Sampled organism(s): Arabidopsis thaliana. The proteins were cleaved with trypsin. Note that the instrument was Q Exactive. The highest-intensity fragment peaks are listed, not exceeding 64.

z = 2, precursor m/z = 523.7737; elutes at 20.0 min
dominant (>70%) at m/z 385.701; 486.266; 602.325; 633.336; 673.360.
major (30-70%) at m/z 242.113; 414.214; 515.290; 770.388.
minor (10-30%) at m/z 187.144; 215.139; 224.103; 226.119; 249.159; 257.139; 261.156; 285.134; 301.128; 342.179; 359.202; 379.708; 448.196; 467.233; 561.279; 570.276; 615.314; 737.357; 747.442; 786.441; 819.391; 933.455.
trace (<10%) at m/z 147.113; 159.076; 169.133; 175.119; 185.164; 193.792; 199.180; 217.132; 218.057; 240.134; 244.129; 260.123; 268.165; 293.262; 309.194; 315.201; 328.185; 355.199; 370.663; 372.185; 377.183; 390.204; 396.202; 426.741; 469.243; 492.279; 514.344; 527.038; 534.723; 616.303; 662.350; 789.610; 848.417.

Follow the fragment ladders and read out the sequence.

Precursor m/z 523.7737, charge 2+, neutral mass 1045.533 Da.

Take water plus a proton (19.018) as the start and read the y series from the C-terminus:
y1 147.113: +128.095 = K
y2 261.156: +114.043 = N
y4 486.266: +225.110 = a gap that may be P + Q (this step gives no order)
y5 633.336: +147.070 = F
y6 770.388: +137.052 = H
y7 933.455: +163.067 = Y
What remains between the final y ion and the whole peptide (MH+)? 113.09 = L/I

b ladder, read from the N-terminal end, beginning with a proton (1.007):
b 414.214: +413.207 = a gap, not read here
b 561.279: +147.065 = F

Combined: LYHF(225.110 Da)NK. These steps give only the mass of each gap. Mass does not tell L from I, so L stands for either.

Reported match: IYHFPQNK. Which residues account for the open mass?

The gap of 225.110 is PQ, calculated 225.111.
The peptide's calculated mass is 1045.535 Da.

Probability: 0.99
Peak annotations:
147.113  y1
261.156  y2
486.266  y4
633.336  y5
770.388  y6
385.701  y6++
933.455  y7
467.233  y7++
414.214  b3
561.279  b4
244.129  y2-NH3
372.185  y3-NH3
469.243  y4-NH3
616.303  y5-NH3
377.183  y6-NH3++
396.202  b3-H2O
249.159  a2
226.119  internal PQ
257.139  internal HF-CO
285.134  internal HF
301.128  internal YH
448.196  internal YHF
Another precursor seems to contribute: ASTLASGVPSR [z=2] - b2 159.076, y1 175.119, b3 260.123, y3 359.202, y5 515.290, y6 602.325, y7 673.360, y8 786.441